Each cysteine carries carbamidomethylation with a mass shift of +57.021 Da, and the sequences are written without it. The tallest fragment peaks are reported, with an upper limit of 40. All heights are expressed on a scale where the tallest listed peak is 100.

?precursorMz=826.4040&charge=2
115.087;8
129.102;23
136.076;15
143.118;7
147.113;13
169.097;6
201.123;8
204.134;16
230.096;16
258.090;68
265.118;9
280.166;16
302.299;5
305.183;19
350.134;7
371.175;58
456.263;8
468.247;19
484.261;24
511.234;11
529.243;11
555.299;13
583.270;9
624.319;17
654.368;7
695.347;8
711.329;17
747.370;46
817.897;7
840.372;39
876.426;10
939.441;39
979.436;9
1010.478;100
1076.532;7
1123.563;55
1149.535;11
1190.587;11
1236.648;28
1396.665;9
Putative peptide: GTPCLIAVEQDYTGK (0.99)
Modified residues: only the fixed ones | Theoretical neutral mass: 1650.7923 Da | Matched intensity: 86% | Precursor neutral mass: 1650.793 Da
Fragment ions:
115.087;8 <unassigned>
129.102;23 <y1-H2O>
136.076;15 <Imm-Y>
143.118;7 <unassigned>
147.113;13 <y1>
169.097;6 <unassigned>
201.123;8 <unassigned>
204.134;16 <y2>
230.096;16 <int(PC-CO)>
258.090;68 <int(PC)>
265.118;9 <int(YT)>
280.166;16 <unassigned>
302.299;5 <unassigned>
305.183;19 <y3>
350.134;7 <unassigned>
371.175;58 <int(PCL)>
456.263;8 <unassigned>
468.247;19 <y4>
484.261;24 <int(PCLI)>
511.234;11 <b5-H2O>
529.243;11 <b5>
555.299;13 <int(PCLIA)>
583.270;9 <y5>
624.319;17 <b6-H2O>
654.368;7 <int(PCLIAV)>
695.347;8 <b7-H2O>
711.329;17 <y6>
747.370;46 <y13++>
817.897;7 <precursor-NH3++>
840.372;39 <y7>
876.426;10 <unassigned>
939.441;39 <y8>
979.436;9 <unassigned>
1010.478;100 <y9>
1076.532;7 <unassigned>
1123.563;55 <y10>
1149.535;11 <unassigned>
1190.587;11 <unassigned>
1236.648;28 <y11>
1396.665;9 <y12>

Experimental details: Proteolysis was carried out with trypsin.